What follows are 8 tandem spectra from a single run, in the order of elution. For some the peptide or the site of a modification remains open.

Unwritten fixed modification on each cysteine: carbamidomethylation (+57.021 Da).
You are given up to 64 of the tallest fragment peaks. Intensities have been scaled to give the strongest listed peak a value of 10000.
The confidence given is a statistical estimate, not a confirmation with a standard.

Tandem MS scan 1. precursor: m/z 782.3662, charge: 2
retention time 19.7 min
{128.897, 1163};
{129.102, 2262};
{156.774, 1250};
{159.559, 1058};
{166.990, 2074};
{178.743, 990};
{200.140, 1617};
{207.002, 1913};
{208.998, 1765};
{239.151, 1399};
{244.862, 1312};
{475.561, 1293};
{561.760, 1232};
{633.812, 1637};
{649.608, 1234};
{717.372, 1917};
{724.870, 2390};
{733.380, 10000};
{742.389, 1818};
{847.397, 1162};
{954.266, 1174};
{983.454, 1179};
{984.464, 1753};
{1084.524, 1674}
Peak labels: 200.140 = b2; 633.812 = y11-H3PO4^2+; 717.372 = y6; 733.380 = precursor-H3PO4^2+; 983.454 = y8; 1084.524 = y9
Potential peptides:
1. KAS(ph)LTHEQQQSAR, 0.75
2. KASLT(ph)HEQQQSAR, 0.15
The site of the modification is ambiguous.

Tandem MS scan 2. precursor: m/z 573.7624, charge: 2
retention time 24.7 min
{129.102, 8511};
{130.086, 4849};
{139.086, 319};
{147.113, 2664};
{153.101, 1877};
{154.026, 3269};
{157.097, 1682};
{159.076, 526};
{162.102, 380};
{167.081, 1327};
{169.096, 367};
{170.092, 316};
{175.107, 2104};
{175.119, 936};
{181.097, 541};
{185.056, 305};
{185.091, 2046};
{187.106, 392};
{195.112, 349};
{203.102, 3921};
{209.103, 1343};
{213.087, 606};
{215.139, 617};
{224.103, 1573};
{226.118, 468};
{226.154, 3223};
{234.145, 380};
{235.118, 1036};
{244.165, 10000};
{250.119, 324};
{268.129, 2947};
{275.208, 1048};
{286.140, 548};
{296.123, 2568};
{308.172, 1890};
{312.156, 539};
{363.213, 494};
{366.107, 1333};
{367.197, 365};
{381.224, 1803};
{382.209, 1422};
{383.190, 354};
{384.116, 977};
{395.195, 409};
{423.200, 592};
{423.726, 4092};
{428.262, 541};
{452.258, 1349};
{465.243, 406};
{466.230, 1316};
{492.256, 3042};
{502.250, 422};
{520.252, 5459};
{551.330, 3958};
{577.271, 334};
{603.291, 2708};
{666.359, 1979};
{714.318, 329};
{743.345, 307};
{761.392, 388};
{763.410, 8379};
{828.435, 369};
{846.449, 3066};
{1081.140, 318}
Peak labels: 129.102 = y1-H2O; 130.086 = y1-NH3; 147.113 = y1; 175.107 = a2; 185.091 = b2-H2O; 203.102 = b2; 209.103 = internal-AH; 213.087 = internal-PD; 226.154 = y2-H2O; 235.118 = internal-HP; 244.165 = y2; 286.140 = b3-H3PO4; 308.172 = internal-VAH; 312.156 = internal-PDV; 363.213 = y3-H2O; 366.107 = b3-H2O; 381.224 = y3; 382.209 = y7^2+; 383.190 = b4-H3PO4; 384.116 = b3; 423.200 = internal-DVAH; 423.726 = y8-H3PO4^2+; 452.258 = y4; 520.252 = internal-PDVAH; 551.330 = y5; 666.359 = y6; 763.410 = y7; 846.449 = y8-H3PO4
Potential peptides:
1. TTT(ph)PDVAHPK, 0.99
Mass error: -1.4 ppm; Backbone bonds with an ion: 8 of 9; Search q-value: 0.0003

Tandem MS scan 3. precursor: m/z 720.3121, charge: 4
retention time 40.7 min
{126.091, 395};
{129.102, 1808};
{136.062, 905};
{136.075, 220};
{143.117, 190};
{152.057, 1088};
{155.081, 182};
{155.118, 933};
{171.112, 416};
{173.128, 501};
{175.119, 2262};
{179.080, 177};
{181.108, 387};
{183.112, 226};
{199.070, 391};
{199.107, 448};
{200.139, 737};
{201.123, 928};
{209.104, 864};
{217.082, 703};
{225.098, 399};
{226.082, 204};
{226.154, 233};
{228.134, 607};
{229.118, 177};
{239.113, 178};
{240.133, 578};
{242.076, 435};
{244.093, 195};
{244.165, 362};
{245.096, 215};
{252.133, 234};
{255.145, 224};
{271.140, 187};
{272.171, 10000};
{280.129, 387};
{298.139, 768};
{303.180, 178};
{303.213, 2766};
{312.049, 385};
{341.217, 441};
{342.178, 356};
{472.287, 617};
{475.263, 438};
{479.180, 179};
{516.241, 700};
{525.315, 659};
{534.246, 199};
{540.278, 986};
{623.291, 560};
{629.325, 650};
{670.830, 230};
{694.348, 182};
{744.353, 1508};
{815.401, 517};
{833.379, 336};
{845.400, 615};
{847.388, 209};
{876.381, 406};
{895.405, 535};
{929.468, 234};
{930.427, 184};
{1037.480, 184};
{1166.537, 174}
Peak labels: 143.117 = internal-GL-CO; 155.081 = internal-PG; 171.112 = internal-GL; 175.119 = y1; 199.070 = internal-TD-H2O; 199.107 = internal-TP; 201.123 = internal-LD-CO; 217.082 = internal-TD; 225.098 = internal-SH; 226.082 = internal-EN-H2O; 229.118 = internal-LD; 239.113 = internal-HT; 244.093 = internal-EN; 255.145 = y2-NH3; 272.171 = y2; 516.241 = y4; 540.278 = b5; 629.325 = y5; 694.348 = b7; 744.353 = y6; 845.400 = y7; 1037.480 = b10; 1166.537 = b11
Potential peptides:
1. LTSHTPGLDDEKEAS(ph)ENETDIEDPR, 0.90
Mass error: +0.1 ppm; Backbone bonds with an ion: 10 of 24; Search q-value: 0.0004

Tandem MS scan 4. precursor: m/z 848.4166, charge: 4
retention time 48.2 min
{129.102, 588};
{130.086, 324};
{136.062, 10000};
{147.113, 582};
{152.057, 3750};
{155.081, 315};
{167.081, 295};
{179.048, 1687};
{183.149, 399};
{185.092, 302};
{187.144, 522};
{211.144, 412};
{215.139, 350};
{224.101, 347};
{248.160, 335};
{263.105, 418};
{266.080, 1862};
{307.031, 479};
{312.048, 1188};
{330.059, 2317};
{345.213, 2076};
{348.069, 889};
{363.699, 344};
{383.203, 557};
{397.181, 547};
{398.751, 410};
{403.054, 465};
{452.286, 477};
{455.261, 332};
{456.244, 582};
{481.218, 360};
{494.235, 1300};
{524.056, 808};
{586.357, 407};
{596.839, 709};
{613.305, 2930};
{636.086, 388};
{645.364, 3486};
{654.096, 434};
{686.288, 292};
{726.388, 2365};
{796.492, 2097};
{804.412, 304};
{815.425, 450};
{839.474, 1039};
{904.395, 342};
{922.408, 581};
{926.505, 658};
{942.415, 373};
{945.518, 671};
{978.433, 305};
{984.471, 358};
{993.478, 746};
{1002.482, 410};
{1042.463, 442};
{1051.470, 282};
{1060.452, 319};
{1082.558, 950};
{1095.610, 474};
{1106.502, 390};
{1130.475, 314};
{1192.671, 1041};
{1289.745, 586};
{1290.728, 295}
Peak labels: 129.102 = y1-H2O; 130.086 = y1-NH3; 147.113 = y1; 248.160 = y2; 345.213 = y3; 363.699 = b8^2+; 397.181 = internal-PGGGQ; 398.751 = y7^2+; 452.286 = internal-QPLL; 455.261 = y4-H2O; 456.244 = y4-NH3; 494.235 = internal-PPGGGQ; 586.357 = y5; 596.839 = y12^2+; 613.305 = b7; 645.364 = y13^2+; 726.388 = b8; 796.492 = y7; 839.474 = b9; 926.505 = b10; 978.433 = b20-H2O^2+; 1002.482 = b21-H3PO4^2+; 1042.463 = b21-H2O^2+; 1051.470 = b21^2+; 1082.558 = b12-H3PO4; 1095.610 = y11; 1192.671 = y12
Potential peptides:
1. RGAAAADLLSSS(ph)PESQHGGTQPPGGGQPLLQPTK, 0.65
2. RGAAAADLLSS(ph)SPESQHGGTQPPGGGQPLLQPTK, 0.15
3. RGAAAADLLSSSPES(ph)QHGGTQPPGGGQPLLQPTK, 0.05
The site of the modification is ambiguous.

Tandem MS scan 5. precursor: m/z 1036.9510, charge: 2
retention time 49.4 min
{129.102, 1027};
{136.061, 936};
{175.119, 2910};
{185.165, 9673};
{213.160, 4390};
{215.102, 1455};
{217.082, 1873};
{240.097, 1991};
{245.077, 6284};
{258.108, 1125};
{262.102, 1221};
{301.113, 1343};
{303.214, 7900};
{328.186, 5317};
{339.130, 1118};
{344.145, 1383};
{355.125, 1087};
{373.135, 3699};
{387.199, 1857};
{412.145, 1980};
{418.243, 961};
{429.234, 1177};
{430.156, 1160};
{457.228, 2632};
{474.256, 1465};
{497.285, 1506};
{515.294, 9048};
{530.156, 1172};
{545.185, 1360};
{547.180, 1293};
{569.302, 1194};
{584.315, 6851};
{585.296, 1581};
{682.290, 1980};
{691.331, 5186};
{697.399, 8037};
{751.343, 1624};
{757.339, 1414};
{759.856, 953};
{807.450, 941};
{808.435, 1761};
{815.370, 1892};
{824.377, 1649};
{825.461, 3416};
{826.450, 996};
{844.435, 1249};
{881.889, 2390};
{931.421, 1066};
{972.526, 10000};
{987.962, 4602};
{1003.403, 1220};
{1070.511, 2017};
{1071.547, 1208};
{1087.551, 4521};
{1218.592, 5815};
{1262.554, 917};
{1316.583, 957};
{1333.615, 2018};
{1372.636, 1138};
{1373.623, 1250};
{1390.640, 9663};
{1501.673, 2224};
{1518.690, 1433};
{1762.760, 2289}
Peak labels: 129.102 = y1-H2O; 185.165 = a2; 213.160 = b2; 215.102 = internal-VD; 217.082 = internal-DE-CO; 240.097 = internal-EQ-H2O; 245.077 = internal-DE; 258.108 = internal-EQ; 301.113 = internal-QGD; 303.214 = y2; 328.186 = b3; 344.145 = internal-VDE; 355.125 = internal-DEQ-H2O; 373.135 = internal-DEQ; 418.243 = y3; 429.234 = a4; 430.156 = internal-DEQG; 457.228 = b4; 497.285 = y4-H2O; 515.294 = y4; 584.315 = y5-H3PO4; 585.296 = b5; 682.290 = y5; 697.399 = y6-H3PO4; 757.339 = b7; 759.856 = y13-H3PO4^2+; 824.377 = y14-H3PO4^2+; 825.461 = y7-H3PO4; 881.889 = y15-H3PO4^2+; 931.421 = y16-H3PO4^2+; 972.526 = y8-H3PO4; 987.962 = precursor-H3PO4^2+; 1003.403 = b9; 1070.511 = y8; 1087.551 = y9-H3PO4; 1218.592 = y10-H3PO4; 1316.583 = y10; 1333.615 = y11-H3PO4; 1390.640 = y12-H3PO4; 1518.690 = y13-H3PO4; 1762.760 = y15-H3PO4
Potential peptides:
1. IVDEQGDMDFQIS(ph)PDRK, 0.99
Mass error: -2.3 ppm; Backbone bonds with an ion: 10 of 16; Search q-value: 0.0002

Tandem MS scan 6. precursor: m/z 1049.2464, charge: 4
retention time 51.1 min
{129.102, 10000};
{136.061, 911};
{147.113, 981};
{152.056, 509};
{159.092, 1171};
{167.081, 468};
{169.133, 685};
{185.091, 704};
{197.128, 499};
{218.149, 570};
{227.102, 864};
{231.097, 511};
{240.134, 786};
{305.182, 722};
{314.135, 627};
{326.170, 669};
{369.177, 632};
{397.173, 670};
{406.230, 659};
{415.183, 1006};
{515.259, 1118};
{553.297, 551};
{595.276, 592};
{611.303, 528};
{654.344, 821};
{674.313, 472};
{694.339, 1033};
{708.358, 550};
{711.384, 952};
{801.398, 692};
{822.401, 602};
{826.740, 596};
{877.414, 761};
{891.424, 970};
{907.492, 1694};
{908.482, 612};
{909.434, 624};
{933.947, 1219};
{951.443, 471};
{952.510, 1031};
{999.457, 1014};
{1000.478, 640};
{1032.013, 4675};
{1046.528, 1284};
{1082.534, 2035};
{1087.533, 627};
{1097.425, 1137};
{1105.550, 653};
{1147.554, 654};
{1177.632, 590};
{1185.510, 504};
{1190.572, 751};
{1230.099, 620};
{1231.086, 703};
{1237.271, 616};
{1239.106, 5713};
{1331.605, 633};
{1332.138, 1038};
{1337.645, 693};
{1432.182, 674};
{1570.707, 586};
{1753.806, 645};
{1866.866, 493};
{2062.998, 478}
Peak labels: 129.102 = y1-H2O; 147.113 = y1; 159.092 = imm. W; 169.133 = internal-PV-CO; 185.091 = b3-H2O^2+; 197.128 = internal-PV; 218.149 = y2; 227.102 = internal-PE; 231.097 = a2; 305.182 = y3; 314.135 = internal-PSE; 326.170 = internal-PEV; 369.177 = b3-H2O; 406.230 = y4; 415.183 = internal-PSET; 515.259 = internal-KAEW; 553.297 = y5; 595.276 = b5-H2O; 611.303 = internal-PSETPV; 654.344 = y6; 694.339 = b6-H2O; 711.384 = internal-PVKAEW; 822.401 = b7-H2O; 877.414 = y16^2+; 907.492 = y9; 909.434 = b8-H3PO4; 933.947 = y17^2+; 951.443 = b16^2+; 1032.013 = y19^2+; 1082.534 = y20^2+; 1105.550 = b10-H3PO4; 1177.632 = y12; 1185.510 = b10-H2O; 1190.572 = y22^2+; 1230.099 = y23-H2O^2+; 1239.106 = y23^2+; 1331.605 = b11; 1332.138 = y24^2+; 1337.645 = y13; 1432.182 = y26^2+; 1753.806 = y16; 1866.866 = y17; 2062.998 = y19
Potential peptides:
1. EEKPEVQS(ph)PVKAEWPSETPVLCQQCGGRPGVTFTSAK, 0.99
Mass error: -0.8 ppm; Backbone bonds with an ion: 18 of 36; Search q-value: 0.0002

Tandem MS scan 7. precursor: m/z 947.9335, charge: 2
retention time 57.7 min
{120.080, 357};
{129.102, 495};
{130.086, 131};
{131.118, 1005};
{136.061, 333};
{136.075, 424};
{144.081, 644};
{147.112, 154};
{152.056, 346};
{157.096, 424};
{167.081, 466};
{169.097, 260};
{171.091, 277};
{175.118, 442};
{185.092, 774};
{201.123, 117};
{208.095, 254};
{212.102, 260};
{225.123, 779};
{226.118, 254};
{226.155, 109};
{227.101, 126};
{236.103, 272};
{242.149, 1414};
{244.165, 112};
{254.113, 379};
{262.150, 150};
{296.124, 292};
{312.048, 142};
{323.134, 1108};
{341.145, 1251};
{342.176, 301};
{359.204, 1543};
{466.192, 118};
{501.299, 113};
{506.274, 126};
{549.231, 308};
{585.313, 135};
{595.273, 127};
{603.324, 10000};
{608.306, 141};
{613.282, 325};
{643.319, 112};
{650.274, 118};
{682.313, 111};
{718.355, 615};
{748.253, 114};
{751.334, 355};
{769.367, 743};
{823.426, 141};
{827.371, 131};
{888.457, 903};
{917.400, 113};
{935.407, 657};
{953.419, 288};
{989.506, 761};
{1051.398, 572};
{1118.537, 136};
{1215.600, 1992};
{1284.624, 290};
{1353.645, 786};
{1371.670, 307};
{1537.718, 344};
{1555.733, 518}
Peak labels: 120.080 = imm. F; 157.096 = internal-PS-CO; 167.081 = internal-PS-H2O; 175.118 = y1; 185.092 = internal-PS; 225.123 = b2-NH3; 226.118 = internal-QP; 227.101 = internal-PE; 242.149 = b2; 262.150 = y2; 342.176 = y3-NH3; 359.204 = y3; 506.274 = y4; 585.313 = y5-H2O; 603.324 = y5; 608.306 = y11^2+; 613.282 = internal-PETGLD; 718.355 = y6; 827.371 = y15^2+; 888.457 = y8; 989.506 = y9; 1118.537 = y10; 1215.600 = y11; 1284.624 = y12-H3PO4; 1371.670 = y13-H3PO4; 1555.733 = y15-H3PO4
Potential peptides:
1. LQPSSS(ph)PETGLDPFPSR, 0.80
2. LQPSS(ph)SPETGLDPFPSR, 0.10
The site of the modification is ambiguous.

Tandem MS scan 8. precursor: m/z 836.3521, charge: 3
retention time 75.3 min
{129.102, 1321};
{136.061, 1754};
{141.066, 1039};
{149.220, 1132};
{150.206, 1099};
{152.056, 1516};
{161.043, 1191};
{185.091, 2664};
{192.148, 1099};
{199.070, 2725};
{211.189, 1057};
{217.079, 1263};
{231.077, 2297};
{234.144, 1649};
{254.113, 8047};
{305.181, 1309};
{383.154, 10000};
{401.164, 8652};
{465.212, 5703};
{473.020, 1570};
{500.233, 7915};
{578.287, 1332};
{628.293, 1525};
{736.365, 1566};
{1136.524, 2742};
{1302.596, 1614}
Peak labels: 129.102 = y1-H2O; 185.091 = b2; 199.070 = internal-SE-H2O; 217.079 = internal-SE; 234.144 = y2; 254.113 = b3-H2O; 305.181 = y3; 383.154 = b4-H2O; 401.164 = b4; 465.212 = y4; 500.233 = b5; 628.293 = b7; 736.365 = y7; 1136.524 = y11; 1302.596 = y13-H3PO4
Potential peptides:
1. (ac)-AASEVAGLGAGT(ph)PS(ph)PSESSALCASK, 0.85
Mass error: +0.4 ppm; Backbone bonds with an ion: 9 of 24; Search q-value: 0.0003

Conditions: The sample analysed here came from Mus musculus. The study tests whether the Src inhibitor peptide TAT-Cx43266-283 acts against lung cancer brain metastasis, using cancer stem cells from the murine LLC lung cancer line in vitro and as intracranial implants in immunocompetent mice. Phosphoproteomics of cells or brain tumour tissue was used to find signalling pathways changed by the peptide. Experimental condition: extract: phosphopeptides (titanium dioxide enrichment). Digestion protease: trypsin. Recorded on Q Exactive.